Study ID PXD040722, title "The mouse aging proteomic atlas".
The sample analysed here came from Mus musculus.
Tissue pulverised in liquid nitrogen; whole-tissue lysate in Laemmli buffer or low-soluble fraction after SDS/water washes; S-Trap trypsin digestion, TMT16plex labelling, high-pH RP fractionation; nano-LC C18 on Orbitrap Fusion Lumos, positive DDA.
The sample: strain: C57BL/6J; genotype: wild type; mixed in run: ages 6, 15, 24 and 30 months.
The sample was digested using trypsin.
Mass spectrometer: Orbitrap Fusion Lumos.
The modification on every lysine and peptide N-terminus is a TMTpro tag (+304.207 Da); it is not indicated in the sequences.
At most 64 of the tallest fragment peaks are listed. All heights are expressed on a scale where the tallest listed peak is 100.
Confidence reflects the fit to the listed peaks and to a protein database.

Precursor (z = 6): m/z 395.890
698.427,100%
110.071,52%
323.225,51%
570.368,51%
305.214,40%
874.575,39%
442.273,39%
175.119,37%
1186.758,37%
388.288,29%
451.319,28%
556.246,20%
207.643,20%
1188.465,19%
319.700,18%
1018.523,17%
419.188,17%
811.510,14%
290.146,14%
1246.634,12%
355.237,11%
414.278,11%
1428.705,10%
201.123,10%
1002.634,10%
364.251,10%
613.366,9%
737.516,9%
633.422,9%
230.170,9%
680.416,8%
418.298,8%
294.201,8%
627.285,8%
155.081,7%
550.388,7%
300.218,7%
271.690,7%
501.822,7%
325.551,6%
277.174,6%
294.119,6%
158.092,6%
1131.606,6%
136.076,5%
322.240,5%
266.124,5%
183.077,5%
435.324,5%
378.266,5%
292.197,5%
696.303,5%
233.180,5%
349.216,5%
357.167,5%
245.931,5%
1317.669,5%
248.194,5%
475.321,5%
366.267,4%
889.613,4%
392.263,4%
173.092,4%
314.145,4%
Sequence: KHQLLEADISAHEDR
Assignment confidence: 0.99
Mods: only the fixed ones; Molecular formula: C90[13C]14H170N26[15N]4O32; Bonds covered: 8 of 14; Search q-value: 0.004; Protein match: Spectrin alpha chain, non-erythrocytic 1 (Sptan1, P16546); Residues: 1699-1713
Annotation:
  110.071 imm H
  305.214 whole tag
  874.575 b2
  175.119 y1
  556.246 y4
  419.188 y3
  290.146 y2
  1002.634 b3
  737.516 b1
  627.285 y5
  501.822 b3(2+)
  158.092 y1-17
  292.197 b2(3+)
  696.303 y6-18
  314.145 y5(2+)